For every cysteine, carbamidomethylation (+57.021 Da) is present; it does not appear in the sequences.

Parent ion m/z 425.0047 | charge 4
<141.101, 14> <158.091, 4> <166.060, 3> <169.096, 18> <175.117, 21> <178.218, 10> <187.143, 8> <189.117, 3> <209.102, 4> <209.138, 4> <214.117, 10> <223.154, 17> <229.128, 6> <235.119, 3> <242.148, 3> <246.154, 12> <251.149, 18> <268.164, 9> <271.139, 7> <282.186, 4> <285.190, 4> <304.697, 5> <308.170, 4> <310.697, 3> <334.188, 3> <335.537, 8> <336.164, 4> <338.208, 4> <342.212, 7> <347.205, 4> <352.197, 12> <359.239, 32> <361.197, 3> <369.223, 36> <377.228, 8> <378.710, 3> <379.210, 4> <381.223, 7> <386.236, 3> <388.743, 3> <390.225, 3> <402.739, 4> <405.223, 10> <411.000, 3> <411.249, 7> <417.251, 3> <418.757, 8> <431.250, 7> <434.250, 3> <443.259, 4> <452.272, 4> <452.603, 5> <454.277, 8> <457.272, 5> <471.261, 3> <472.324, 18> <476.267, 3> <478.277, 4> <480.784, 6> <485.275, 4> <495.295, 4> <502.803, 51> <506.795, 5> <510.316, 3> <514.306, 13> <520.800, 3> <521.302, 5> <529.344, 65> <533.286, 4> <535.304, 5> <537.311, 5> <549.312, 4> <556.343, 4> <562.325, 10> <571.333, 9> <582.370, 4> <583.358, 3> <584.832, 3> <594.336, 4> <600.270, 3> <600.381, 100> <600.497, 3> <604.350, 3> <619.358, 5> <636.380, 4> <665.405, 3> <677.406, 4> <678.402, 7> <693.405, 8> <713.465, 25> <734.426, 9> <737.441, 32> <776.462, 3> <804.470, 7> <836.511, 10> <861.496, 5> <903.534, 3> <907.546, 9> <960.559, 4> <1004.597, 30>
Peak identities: y1 (175.117) | y2 (246.154) | y3 (359.239) | y4 (472.324) | y5 (529.344) | y6 (600.381) | y7 (737.441) | y7++ (369.223) | y8 (836.511) | y8++ (418.757) | y9 (907.546) | y9++ (454.277) | y10 (1004.597) | y10++ (502.803) | y10+++ (335.537) | y11++ (571.333) | y11+++ (381.223) | y13++ (678.402) | y13+++ (452.603) | b2 (342.212) | b3 (443.259) | b4 (556.343) | b5 (693.405) | b5++ (347.205) | b7 (861.496) | b7++ (431.250) | b8 (960.559) | b8++ (480.784) | b9++ (549.312) | b10++ (584.832) | b10+++ (390.225) | y1-NH3 (158.091) | y2-NH3 (229.128) | y6-NH3 (583.358) | y12-NH3++ (619.358) | a5 (665.405) | int PA-CO (141.101) | int PA (169.096) | int HA (209.102) | int LH-CO (223.154) | int HP (235.119) | int AGI (242.148) | int LH (251.149) | int PAV (268.164) | int AVH (308.170) | int TLH-H2O (334.188) | int TLH (352.197) | int AVHA (379.210) | int HPAV (405.223) | int K(gg)TL (457.272) | int PAVHAG (533.286) | int K(gg)TLH (594.336)
Rank 1: VK(gg)TLHPAVHAGILAR, probability 99%
Mods: a diglycine remnant of ubiquitin on K2
Chemical formula: C76H129N25O19
Theoretical neutral mass: 1695.9897 Da
Matched intensity: 73%
Bond coverage: 13 of 14
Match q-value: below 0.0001
Precursor neutral mass: 1695.990 Da
Order not fixed by the main ion series: V1-K2

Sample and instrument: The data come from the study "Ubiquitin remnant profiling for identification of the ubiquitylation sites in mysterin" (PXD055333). Species: Homo sapiens. Experimental condition: strain: HEK293T; material: cells; genotype: mysterin RING finger mutant (H4014N) overexpression; extract: K-ε-GG ubiquitin remnant peptide enrichment. The sample was digested using trypsin. Recorded with HCD fragmentation (instrument: Orbitrap Fusion Lumos).